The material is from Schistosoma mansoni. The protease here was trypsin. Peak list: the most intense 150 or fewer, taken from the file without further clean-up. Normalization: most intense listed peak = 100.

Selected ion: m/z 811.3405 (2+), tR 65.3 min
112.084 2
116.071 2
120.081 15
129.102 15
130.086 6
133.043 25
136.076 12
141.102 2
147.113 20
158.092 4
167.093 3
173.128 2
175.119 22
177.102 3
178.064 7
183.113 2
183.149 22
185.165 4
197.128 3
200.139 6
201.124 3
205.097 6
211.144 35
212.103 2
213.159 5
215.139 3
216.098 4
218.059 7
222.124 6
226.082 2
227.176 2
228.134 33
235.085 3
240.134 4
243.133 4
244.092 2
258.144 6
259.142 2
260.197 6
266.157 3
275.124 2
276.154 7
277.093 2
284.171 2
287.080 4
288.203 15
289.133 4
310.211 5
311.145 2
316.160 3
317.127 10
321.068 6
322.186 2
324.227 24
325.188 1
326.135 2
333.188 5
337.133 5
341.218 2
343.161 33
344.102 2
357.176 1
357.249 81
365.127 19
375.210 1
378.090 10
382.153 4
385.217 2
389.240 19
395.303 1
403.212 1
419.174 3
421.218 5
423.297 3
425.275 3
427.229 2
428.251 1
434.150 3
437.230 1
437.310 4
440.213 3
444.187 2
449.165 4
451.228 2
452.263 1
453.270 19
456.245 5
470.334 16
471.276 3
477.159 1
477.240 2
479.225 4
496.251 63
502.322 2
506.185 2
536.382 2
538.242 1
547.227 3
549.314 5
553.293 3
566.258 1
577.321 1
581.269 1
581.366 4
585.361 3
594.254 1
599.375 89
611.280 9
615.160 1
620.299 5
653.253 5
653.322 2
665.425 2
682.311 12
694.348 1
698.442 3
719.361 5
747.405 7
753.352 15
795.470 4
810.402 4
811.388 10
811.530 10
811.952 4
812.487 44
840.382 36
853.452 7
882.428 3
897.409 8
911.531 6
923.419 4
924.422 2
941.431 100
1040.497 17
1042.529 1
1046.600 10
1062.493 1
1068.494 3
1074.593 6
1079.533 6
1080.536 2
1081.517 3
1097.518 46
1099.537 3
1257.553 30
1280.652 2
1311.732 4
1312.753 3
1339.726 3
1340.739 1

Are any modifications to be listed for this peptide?
Yes, this peptide carries carbamidomethylation on C3 and carbamidomethylation on C4.

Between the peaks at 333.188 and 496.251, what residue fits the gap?
The distance between the peaks is 163.063, which fits the residue mass of tyrosine (Y), 163.063.

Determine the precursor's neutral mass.
Result 1620.666 Da; calc: (m/z − 1.00728) × 2.

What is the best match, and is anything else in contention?
FGC[Carbamidomethyl]C[Carbamidomethyl]GVTSAADYGTR
Estimated probability: 0.99

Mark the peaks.
941.431 [y9], 496.251 [y4], 1097.518 [y11], 840.382 [y8], 1257.553 [y12], 133.043 [Imm-C(cam)], 175.119 [y1], 365.127 [b3], 1040.497 [y10], 753.352 [y7], 120.081 [Imm-F], 136.076 [Imm-Y], 682.311 [y6], 378.090 [int(GC[Carbamidomethyl]C[Carbamidomethyl])], 317.127 [int(C[Carbamidomethyl]GV)], 611.280 [y5], 258.144 [int(GVT)], 205.097 [b2], 333.188 [y3], 337.133 [a3], 158.092 [y1-NH3], 479.225 [y4-NH3], 923.419 [y9-H2O], 240.134 [int(GVT-H2O)], 177.102 [a2], 316.160 [y3-NH3], 924.422 [y9-H2O M+1], 259.142 [y2-NH3], 477.159 [int(C[Carbamidomethyl]C[Carbamidomethyl]GV)], 594.254 [y5-NH3]

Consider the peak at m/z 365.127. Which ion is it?
m/z 365.127 represents b3, namely the first 3 residues (FGC), charge 1+.

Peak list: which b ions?
b2 and b3.

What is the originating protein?
Tetraspanin (A0A3Q0KDF8), residues 150 to 164.